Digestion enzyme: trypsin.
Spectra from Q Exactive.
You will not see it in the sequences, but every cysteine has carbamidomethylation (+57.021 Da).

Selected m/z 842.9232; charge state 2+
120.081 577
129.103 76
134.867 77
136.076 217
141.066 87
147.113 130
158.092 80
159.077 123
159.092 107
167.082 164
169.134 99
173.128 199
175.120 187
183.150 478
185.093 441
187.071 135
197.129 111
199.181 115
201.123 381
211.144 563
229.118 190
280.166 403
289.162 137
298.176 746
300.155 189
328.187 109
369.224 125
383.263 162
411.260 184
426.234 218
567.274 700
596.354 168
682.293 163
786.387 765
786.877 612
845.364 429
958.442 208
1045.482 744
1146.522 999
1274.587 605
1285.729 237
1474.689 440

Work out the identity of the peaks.
175.120 = y1 +R, 289.162 = y3 +GG, 567.274 = y5 +MF, 682.293 = y6 +D, 845.364 = y7 +Y, 958.442 = y8 +L, 1045.482 = y9 +S, 1146.522 = y10 +T, 1274.587 = y11 +Q, 1474.689 = y13 +SL, 786.387 = y14^2 +P, 211.144 = b2 +IP, 298.176 = b3 +S, 411.260 = b4 +L, 158.092 = y1-NH3, 280.166 = b3-H2O, 183.150 = a2, 383.263 = a4, 167.082 = int(PS-H2O), 173.128 = int(SL-CO), 185.093 = int(PS), 201.123 = int(SL), 426.234 = int(PSLQ), 120.081 = F immonium, 136.076 = Y immonium

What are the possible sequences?
IPSLQTSLYDMFGGR
Estimated confidence: 99%

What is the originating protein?
Heat shock protein, HSP70, hsc70 (HSP70_3, B8C1V0, Thalassiosira pseudonana), residues 357 to 371.

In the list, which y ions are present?
y1, y3, y5, y6, y7, y8, y9, y10, y11, y13 and y14.